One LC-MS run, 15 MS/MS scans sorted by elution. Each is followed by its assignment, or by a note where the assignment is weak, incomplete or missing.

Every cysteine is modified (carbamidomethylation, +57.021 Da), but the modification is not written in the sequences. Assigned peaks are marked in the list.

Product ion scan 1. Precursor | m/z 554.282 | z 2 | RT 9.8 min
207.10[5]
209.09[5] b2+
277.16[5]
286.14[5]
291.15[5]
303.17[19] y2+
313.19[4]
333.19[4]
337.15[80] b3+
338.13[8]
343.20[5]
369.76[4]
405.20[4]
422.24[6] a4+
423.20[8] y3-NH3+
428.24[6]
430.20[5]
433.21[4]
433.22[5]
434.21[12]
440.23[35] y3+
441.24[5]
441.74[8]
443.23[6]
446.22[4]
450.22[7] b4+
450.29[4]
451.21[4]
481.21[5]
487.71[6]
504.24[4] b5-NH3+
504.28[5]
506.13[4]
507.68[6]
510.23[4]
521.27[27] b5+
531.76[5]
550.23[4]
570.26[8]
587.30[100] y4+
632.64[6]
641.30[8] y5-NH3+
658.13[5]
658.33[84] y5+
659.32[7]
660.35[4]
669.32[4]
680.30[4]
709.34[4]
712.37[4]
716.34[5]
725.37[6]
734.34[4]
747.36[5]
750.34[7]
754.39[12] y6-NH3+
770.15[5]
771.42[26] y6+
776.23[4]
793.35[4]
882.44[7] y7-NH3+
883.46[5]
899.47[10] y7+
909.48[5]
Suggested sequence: (pyro)-EPQLAFHQR (confidence 0.75)

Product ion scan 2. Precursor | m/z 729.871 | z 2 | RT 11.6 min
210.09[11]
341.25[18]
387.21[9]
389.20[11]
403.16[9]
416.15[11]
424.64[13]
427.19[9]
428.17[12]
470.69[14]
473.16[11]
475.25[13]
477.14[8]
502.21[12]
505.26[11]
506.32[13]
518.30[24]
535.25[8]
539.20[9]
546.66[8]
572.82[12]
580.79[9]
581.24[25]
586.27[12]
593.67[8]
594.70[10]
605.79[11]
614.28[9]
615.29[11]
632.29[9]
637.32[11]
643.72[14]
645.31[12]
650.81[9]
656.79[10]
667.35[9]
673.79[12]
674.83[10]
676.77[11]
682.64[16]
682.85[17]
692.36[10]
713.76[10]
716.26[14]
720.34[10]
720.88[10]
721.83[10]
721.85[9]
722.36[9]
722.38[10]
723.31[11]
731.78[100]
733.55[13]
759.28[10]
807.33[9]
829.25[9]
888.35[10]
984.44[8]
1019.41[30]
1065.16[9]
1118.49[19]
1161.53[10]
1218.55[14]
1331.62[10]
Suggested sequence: not identified

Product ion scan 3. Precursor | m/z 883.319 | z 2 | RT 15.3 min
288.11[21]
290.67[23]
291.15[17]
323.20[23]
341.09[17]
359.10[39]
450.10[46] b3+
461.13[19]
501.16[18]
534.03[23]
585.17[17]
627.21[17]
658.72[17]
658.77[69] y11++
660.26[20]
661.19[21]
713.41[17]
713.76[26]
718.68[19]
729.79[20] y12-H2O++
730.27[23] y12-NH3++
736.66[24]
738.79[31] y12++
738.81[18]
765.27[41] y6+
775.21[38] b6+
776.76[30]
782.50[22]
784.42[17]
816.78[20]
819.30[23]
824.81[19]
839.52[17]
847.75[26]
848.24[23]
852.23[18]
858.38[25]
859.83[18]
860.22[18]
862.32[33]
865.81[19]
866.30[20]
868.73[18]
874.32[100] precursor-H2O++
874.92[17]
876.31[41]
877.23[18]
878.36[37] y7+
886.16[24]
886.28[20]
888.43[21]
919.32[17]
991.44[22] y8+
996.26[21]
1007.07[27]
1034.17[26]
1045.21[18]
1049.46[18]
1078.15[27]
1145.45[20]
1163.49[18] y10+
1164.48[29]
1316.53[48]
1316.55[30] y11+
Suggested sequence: ECCH(ox)GDLLECADDR (confidence 0.40)

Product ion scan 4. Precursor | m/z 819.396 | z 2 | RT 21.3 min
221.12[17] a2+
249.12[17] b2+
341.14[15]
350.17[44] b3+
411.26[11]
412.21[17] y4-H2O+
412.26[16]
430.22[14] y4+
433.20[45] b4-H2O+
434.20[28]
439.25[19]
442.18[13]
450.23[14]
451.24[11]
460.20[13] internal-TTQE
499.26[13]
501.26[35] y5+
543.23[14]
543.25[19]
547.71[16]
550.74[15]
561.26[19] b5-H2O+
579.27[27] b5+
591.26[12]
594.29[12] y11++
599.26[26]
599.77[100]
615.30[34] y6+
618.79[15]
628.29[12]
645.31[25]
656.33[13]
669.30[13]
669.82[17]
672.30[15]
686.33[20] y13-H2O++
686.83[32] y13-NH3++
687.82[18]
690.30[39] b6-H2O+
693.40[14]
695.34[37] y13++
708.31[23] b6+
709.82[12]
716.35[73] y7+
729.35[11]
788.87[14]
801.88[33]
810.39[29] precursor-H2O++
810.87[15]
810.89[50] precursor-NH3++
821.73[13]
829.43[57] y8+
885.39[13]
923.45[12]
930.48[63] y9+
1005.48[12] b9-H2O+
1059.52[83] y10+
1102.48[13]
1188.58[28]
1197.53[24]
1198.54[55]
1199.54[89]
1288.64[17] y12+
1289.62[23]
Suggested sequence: TFTTQETITNAET(-h2o)AK (confidence 0.60); alternatively TFTTQETITNAE(-h2o)TAK (confidence 0.25)
The fragments leave the site open.

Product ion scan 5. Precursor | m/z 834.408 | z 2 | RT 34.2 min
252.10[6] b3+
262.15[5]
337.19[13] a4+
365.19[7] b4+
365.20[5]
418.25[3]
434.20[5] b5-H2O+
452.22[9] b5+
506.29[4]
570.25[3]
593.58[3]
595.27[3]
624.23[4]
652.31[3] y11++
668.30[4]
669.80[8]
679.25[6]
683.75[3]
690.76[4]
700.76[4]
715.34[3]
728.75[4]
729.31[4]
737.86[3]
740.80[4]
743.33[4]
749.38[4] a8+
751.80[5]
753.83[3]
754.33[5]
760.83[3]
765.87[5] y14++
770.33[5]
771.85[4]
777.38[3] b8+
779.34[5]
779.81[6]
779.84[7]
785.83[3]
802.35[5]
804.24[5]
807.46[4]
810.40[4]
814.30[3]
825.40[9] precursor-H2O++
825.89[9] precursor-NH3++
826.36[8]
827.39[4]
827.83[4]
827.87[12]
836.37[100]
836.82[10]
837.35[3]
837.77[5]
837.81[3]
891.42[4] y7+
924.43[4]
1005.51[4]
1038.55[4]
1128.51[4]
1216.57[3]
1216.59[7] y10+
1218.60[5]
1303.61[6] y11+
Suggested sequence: HGGLSPDLQSMEQIR (confidence 0.60)

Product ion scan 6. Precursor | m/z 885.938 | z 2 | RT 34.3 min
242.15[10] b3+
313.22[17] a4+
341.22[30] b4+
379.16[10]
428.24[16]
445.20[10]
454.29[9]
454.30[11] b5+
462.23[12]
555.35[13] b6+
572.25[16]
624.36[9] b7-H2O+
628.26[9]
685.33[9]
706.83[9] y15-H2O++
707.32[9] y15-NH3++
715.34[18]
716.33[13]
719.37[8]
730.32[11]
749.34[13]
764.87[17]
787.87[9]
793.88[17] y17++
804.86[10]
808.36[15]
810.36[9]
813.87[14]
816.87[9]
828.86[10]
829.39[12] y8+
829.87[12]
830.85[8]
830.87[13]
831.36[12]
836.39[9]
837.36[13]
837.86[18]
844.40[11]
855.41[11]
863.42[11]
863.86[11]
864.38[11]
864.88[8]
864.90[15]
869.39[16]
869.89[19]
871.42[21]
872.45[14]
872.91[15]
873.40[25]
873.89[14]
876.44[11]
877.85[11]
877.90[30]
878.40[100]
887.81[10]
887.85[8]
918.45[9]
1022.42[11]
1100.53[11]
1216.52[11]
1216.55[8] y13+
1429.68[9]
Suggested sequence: AIGVLTSGGDAQGMN(-nh3)AAVR (confidence 0.20); alternatively AIGVLTSGGDAQ(-nh3)GMNAAVR (confidence 0.15)
The fragments leave the site open.

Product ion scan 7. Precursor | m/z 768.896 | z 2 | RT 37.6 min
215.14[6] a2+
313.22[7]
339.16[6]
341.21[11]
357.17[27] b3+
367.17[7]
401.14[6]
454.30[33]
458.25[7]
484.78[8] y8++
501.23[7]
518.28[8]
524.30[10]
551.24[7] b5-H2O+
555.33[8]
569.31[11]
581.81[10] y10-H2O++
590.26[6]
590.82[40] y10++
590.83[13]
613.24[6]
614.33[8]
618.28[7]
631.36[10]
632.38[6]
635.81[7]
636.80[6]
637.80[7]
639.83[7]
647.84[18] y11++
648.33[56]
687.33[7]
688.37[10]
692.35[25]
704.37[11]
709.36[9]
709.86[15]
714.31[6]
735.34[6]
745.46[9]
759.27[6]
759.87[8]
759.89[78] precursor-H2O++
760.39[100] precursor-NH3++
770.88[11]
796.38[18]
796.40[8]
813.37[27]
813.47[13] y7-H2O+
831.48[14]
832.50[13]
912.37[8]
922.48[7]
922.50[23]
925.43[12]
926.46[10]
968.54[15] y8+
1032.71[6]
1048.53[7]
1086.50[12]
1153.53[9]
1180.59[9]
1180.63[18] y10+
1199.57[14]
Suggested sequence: EINPDHSIIETLR (confidence 0.80)

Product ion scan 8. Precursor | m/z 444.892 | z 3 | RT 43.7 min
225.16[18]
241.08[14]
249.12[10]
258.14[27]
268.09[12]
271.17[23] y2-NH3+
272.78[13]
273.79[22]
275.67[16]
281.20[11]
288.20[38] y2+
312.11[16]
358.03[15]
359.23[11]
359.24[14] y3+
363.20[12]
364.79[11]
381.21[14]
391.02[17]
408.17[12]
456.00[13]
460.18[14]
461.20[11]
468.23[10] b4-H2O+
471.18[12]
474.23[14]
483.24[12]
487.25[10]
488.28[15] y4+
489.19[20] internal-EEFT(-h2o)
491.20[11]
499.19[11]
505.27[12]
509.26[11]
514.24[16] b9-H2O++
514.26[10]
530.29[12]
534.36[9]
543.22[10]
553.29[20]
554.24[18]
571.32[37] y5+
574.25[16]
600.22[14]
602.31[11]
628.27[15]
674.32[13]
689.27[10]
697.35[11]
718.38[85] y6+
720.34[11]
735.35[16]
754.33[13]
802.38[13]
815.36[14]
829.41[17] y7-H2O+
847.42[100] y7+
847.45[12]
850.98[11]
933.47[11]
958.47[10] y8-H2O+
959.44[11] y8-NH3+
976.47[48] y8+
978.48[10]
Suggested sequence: DLKEEFT(-h2o)EALR (confidence 0.90)
Monoisotopic mass: 1331.6721 Da | Share of listed intensity explained: 40%

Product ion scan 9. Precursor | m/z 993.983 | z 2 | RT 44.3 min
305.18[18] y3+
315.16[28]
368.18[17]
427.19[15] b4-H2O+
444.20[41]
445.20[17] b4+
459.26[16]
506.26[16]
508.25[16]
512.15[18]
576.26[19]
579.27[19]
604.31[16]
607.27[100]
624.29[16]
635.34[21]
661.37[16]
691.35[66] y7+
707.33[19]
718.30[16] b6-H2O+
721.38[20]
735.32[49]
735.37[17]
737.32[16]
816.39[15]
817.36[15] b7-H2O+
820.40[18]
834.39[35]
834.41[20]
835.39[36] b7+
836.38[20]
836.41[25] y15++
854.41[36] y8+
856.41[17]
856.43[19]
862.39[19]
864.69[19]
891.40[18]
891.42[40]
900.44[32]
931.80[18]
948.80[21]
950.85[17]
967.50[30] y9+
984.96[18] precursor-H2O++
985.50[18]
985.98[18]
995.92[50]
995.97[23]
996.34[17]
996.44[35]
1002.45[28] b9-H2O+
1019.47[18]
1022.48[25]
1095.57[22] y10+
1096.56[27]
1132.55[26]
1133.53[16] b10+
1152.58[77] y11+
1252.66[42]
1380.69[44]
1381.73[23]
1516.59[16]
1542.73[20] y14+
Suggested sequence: SVEEYQVGQLYSVAEASK (confidence 0.85)
Monoisotopic mass: 1985.9582 Da | Share of listed intensity explained: 28% | Peptide ends: one end was not made by the enzyme

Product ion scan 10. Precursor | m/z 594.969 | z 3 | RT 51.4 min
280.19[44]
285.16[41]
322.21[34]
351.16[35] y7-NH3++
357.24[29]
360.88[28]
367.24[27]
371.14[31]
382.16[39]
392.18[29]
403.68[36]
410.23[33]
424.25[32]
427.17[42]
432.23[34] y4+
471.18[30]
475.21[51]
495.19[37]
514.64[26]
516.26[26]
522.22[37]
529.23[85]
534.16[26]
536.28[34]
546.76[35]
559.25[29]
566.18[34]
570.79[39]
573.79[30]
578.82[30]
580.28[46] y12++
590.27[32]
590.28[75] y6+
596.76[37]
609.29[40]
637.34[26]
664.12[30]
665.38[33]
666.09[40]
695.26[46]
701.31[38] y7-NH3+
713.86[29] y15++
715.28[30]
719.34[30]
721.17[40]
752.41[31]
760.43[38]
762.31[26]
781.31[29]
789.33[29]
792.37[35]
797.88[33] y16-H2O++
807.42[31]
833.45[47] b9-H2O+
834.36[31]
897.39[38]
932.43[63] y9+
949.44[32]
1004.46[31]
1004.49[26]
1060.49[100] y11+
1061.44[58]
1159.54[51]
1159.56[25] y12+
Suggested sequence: AVWGPLVGAVDQGTSST(-h2o)R (confidence 0.10); alternatively AVWGPLVGAVDQGT(-h2o)SSTR (confidence 0.10); alternatively AVWGPLVGAVDQGTS(-h2o)STR (confidence 0.10); alternatively AVWGPLVGAVDQGTSS(-h2o)TR (confidence 0.10)
The fragments leave the site open.

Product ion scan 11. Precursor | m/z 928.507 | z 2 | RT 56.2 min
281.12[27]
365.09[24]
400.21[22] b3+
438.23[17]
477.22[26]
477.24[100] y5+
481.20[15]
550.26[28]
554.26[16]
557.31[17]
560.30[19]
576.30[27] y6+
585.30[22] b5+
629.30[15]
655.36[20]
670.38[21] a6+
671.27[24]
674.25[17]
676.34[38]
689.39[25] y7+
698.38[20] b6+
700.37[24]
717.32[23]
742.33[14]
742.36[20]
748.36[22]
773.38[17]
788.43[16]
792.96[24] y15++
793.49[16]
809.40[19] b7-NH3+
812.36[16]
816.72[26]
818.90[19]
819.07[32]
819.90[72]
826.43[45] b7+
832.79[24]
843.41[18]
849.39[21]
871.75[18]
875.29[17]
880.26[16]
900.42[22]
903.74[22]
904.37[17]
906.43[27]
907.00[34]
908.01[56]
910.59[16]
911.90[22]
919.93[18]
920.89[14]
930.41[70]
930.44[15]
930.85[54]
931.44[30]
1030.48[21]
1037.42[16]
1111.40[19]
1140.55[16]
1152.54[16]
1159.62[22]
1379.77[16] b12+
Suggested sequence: (carb)-LDKGQIQEIVLVGGSTR (confidence 0.55); alternatively LDK(carb)GQIQEIVLVGGSTR (confidence 0.15)
The fragments leave the site open.

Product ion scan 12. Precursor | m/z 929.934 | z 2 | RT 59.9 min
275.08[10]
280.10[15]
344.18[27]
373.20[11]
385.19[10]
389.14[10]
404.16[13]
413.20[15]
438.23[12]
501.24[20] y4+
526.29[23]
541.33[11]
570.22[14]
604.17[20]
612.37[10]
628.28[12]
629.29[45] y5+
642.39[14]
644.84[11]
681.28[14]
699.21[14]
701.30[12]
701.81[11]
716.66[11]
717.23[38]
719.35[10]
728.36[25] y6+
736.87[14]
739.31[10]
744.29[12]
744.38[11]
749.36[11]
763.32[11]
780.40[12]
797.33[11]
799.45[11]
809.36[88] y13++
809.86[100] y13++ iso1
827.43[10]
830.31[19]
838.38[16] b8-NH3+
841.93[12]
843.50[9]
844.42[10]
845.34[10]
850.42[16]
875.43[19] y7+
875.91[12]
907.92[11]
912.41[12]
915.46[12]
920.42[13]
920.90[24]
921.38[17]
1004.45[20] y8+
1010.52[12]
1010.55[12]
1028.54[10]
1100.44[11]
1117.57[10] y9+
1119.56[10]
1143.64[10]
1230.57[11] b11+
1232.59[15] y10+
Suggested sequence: AGLPCQDLEFVQFHPT (confidence 0.90)
Monoisotopic mass: 1857.8720 Da | Share of listed intensity explained: 34% | Peptide ends: one end was not made by the enzyme

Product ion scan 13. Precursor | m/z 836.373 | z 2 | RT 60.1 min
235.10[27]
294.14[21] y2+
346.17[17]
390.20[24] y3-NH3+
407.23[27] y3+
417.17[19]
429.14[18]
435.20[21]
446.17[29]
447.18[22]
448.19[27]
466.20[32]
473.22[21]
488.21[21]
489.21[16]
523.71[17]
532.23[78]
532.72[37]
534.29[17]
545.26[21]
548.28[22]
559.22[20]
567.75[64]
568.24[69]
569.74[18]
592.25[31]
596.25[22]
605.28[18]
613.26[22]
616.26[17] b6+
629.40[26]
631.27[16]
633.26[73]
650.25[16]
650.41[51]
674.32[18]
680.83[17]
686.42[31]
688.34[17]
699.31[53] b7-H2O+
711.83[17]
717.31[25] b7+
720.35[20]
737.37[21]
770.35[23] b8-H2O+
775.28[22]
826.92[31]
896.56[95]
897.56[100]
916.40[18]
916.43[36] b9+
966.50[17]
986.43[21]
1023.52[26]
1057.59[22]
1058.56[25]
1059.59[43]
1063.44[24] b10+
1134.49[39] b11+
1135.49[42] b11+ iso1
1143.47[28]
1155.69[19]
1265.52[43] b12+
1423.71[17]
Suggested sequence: VAMQDATAQM(ox)AMLQF (confidence 0.90)
Monoisotopic mass: 1670.7466 Da | Share of listed intensity explained: 20% | Peptide ends: one end was not made by the enzyme

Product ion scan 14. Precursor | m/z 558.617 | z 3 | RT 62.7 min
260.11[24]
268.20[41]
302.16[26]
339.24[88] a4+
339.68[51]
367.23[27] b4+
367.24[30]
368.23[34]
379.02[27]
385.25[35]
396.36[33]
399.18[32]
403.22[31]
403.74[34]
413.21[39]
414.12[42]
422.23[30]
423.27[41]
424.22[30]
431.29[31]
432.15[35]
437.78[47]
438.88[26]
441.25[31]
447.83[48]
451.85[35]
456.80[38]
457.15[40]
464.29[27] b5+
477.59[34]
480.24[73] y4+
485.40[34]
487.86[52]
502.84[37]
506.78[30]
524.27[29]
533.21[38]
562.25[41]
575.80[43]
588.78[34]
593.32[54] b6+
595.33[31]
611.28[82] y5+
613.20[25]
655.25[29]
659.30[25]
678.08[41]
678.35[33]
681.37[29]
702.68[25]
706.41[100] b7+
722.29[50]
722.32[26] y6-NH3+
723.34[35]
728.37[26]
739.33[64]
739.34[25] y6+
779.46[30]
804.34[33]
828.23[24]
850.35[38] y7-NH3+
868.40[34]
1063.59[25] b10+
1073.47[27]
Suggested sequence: ALT(-h2o)VPELTQQMFDAK (confidence 0.50); alternatively ALTVPE(-h2o)LTQQMFDAK (confidence 0.30)
The fragments leave the site open.

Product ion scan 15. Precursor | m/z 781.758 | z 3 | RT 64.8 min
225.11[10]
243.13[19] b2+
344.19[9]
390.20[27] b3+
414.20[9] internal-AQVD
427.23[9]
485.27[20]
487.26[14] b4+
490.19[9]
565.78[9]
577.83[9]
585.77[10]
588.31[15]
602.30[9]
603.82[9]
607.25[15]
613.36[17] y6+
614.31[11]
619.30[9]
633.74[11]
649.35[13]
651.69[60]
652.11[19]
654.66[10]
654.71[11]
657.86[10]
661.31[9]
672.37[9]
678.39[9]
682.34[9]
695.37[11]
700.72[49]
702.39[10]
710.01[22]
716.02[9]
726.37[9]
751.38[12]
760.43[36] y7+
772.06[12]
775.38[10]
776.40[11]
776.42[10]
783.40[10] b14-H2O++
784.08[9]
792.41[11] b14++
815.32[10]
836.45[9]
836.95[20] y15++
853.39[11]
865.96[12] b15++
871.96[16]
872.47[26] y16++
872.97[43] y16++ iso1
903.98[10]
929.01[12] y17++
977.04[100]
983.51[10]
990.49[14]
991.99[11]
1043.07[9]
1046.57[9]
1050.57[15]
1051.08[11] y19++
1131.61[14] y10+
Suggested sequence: ELFPIAAQVDKEQ(deam)LFPAAQVK (confidence 0.60); alternatively ELFPIAAQVDKEQLFPAAQVK with an M+1 precursor (confidence 0.10)
The 1 Da shift has two readings: isotope or deamidation.

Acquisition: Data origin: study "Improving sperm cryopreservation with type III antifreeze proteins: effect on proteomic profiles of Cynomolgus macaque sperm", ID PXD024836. Washed sperm were sonicated in lysis buffer, and protein was quantified by BCA and digested with trypsin. Peptides were separated on a 25 cm C18 column with a nanoElute UHPLC and analysed label-free on a timsTOF Pro in PASEF mode. Experimental condition: organism: Macaca fascicularis; material: sperm. The sample was digested using trypsin. Instrument for these spectra: timsTOF Pro.